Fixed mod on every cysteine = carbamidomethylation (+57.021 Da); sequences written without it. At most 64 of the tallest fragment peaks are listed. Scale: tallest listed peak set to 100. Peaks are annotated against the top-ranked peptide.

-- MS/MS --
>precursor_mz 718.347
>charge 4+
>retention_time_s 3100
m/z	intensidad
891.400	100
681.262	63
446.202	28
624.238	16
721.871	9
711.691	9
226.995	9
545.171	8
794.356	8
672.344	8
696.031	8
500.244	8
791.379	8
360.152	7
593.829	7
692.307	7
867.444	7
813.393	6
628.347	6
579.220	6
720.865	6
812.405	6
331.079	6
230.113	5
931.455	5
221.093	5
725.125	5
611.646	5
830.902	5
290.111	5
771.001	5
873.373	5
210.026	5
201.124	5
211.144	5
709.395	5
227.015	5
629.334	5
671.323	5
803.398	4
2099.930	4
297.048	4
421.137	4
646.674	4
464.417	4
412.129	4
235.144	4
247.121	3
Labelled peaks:
624.238: y5
681.262: y6
794.356: y7
891.400: y8
446.202: y8 2+
500.244: b4
628.347: b5
672.344: b11 2+
721.871: b12 2+
803.398: b13 2+
873.373: y8-H2O
211.144: int(PL)
221.093: int(YG)
230.113: int(TQ)
360.152: int(PFD)
Rank 1: RDVEKWGPFDLVYGSTQPLGSSCDR selected as M+1, highly likely, 85%
PTMs: only the fixed ones | Calculated mass: 2868.3501 Da | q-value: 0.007

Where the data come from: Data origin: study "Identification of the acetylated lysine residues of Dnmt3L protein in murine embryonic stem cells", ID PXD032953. The biological material was derived from Mus musculus. Recorded for this sample: strain: embryonic stem cells; material: FLAG immunoprecipitate, gel band near 50 kDa; extract: anti-FLAG immunoprecipitation, in-gel trypsin/LysC digest. Proteins were proteolysed with trypsin. Acquisition was done on Q Exactive.